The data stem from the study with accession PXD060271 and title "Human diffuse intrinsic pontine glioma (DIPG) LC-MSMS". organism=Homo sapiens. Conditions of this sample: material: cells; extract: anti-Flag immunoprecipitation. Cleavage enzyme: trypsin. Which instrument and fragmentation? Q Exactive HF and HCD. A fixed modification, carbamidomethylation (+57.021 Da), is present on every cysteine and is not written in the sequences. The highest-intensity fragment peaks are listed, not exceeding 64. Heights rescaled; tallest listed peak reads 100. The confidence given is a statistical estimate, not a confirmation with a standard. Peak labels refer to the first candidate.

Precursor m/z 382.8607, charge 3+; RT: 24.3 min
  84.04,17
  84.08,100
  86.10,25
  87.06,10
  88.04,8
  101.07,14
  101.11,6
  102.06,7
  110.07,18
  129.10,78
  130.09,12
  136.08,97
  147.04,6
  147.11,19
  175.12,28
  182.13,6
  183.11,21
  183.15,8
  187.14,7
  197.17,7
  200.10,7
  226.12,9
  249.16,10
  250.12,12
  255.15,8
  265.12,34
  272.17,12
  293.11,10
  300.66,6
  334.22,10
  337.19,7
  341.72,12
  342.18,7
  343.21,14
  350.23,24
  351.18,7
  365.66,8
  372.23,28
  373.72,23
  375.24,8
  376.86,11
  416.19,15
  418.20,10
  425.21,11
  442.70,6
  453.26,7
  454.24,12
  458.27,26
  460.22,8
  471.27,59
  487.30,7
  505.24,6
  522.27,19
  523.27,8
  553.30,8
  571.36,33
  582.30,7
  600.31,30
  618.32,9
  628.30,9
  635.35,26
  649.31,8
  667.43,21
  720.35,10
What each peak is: 175.12 = y(1) +R | 425.21 = y(3) +SY | 649.31 = y(5) +SH | 720.35 = y(6) +A | 460.22 = y(8)^2+ +AQ | 416.19 = y(7)-NH3^2+ | 101.07 = a(1) | 376.86 = precursor-H2O^3+ | 84.04 = Imm-Q-NH3 | 110.07 = Imm-H | 136.08 = Imm-Y
Proposed sequence: QVAQASHSYR
Conf.: 0.99
Molecular formula: C48H75N17O16; Calculated monoisotopic mass: 1145.5578 Da; Share of listed intensity explained: 21%; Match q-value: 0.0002; Precursor neutral mass: 1145.560 Da; Order not shown by the fragments: Q1-V2, A3-Q4, S6-H7, S8-Y9